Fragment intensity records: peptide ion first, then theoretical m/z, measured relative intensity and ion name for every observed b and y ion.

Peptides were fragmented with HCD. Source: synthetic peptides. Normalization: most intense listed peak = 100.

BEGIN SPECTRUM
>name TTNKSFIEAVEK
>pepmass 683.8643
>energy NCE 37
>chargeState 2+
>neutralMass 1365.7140
(147.11 73) <y1+>
(203.10 42) <b2+>
(276.16 80) <y2+>
(317.15 6) <b3+>
(375.22 41) <y3+>
(396.72 2) <b7++>
(445.24 13) <b4+>
(446.26 63) <y4+>
(461.24 25) <b8++>
(461.75 2) <y8++>
(525.80 11) <y9++>
(532.27 17) <b5+>
(575.30 45) <y5+>
(582.82 5) <y10++>
(633.34 7) <y11++>
(679.34 18) <b6+>
(688.39 30) <y6+>
(792.43 13) <b7+>
(835.46 43) <y7+>
(921.47 11) <b8+>
(922.49 100) <y8+>
(992.50 12) <b9+>
(1050.58 20) <y9+>
(1164.63 14) <y10+>
END SPECTRUM

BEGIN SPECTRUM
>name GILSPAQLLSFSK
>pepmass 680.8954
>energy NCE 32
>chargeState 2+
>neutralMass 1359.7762
(147.11 4) <y1+>
(171.11 36) <b2+>
(234.14 12) <y2+>
(284.20 31) <b3+>
(371.23 15) <b4+>
(381.21 7) <y3+>
(468.25 21) <y4+>
(495.78 68) <y9++>
(539.30 12) <y10++>
(581.33 20) <y5+>
(694.41 14) <y6+>
(822.47 15) <y7+>
(893.51 19) <y8+>
(990.56 100) <y9+>
(1077.59 50) <y10+>
(1190.68 16) <y11+>
END SPECTRUM

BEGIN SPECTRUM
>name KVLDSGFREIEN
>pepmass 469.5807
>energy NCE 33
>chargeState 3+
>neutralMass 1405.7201
(133.06 100) <y1+>
(228.17 8) <b2+>
(262.10 2) <y2+>
(341.25 5) <b3+>
(452.26 3) <b8++>
(456.28 8) <b4+>
(516.78 29) <b9++>
(543.31 1) <b5+>
(573.32 13) <b10++>
(600.34 3) <b6+>
(637.84 12) <b11++>
(660.33 2) <y5+>
(1032.55 2) <b9+>
END SPECTRUM

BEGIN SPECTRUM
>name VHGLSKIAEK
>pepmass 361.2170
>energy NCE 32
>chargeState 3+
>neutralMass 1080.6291
(147.11 61) <y1+>
(230.64 6) <y4++>
(237.13 79) <b2+>
(276.16 32) <y2+>
(294.16 45) <b3+>
(294.69 2) <y5++>
(338.21 7) <y6++>
(347.19 100) <y3+>
(368.23 6) <b7++>
(394.75 3) <y7++>
(407.24 14) <b4+>
(423.26 9) <y8++>
(460.28 50) <y4+>
(491.79 18) <y9++>
(494.27 10) <b5+>
(588.37 6) <y5+>
(622.37 5) <b6+>
(675.40 21) <y6+>
(788.49 2) <y7+>
(845.51 7) <y8+>
END SPECTRUM